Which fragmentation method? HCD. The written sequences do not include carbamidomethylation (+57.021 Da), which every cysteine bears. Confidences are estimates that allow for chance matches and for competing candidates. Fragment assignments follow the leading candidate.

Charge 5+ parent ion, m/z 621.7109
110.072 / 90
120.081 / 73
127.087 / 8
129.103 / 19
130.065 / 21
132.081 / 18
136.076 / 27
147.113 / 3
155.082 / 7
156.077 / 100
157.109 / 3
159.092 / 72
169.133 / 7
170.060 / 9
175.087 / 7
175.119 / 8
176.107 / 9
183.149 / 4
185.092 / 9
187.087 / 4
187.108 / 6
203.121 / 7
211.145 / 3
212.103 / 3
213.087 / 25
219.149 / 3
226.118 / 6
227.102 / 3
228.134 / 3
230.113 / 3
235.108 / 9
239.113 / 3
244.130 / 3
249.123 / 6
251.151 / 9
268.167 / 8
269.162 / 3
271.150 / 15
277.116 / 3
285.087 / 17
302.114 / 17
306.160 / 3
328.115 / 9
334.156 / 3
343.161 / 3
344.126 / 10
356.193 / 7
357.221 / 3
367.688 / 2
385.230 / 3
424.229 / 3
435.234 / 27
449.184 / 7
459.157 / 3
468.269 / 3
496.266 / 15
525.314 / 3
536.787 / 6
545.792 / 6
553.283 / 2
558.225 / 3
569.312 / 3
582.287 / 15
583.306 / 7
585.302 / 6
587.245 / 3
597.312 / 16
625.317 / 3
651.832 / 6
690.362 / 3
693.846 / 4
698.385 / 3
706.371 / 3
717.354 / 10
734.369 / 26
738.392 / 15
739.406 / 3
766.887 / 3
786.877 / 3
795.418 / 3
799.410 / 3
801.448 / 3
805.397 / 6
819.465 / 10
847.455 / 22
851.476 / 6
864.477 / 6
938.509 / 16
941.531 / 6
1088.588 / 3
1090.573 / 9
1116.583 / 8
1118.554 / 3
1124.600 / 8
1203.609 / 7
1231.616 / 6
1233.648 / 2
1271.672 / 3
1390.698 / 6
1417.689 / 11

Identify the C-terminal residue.
Residue: histidine (H).

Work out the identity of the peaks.
110.072 imm(H)
120.081 imm(F)
156.077 y1
159.092 imm(W)
185.092 internal DP-CO
212.103 internal NP
213.087 internal DP
226.118 internal PQ
227.102 internal PE
230.113 internal QT
239.113 internal TH
244.130 internal KD
251.151 y2-H2O
269.162 y2
271.150 b2
302.114 internal WD
306.160 internal FW-CO
328.115 internal DPD
334.156 internal FW
344.126 internal PDM
356.193 y3
367.688 b6²⁺
424.229 b7²⁺
449.184 internal WDF
459.157 internal DPDM
468.269 a4
496.266 b4
536.787 b9-H2O²⁺
545.792 b9²⁺
569.312 a5
582.287 y5
597.312 b5
651.832 b11²⁺
693.846 y11²⁺
706.371 a6
717.354 b12²⁺
734.369 b6
738.392 y6
766.887 b13²⁺
786.877 y12²⁺
819.465 a7
847.455 b7
851.476 y7
938.509 y8
1090.573 b9
1124.600 y9
1417.689 y23²⁺

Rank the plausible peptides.
RNPQTHLKDPDMVWDFWSLRPESLH
Reliability: 99%
Other possibilities: nothing close

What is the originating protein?
Catalase (CAT, P04040), residues 170 to 194.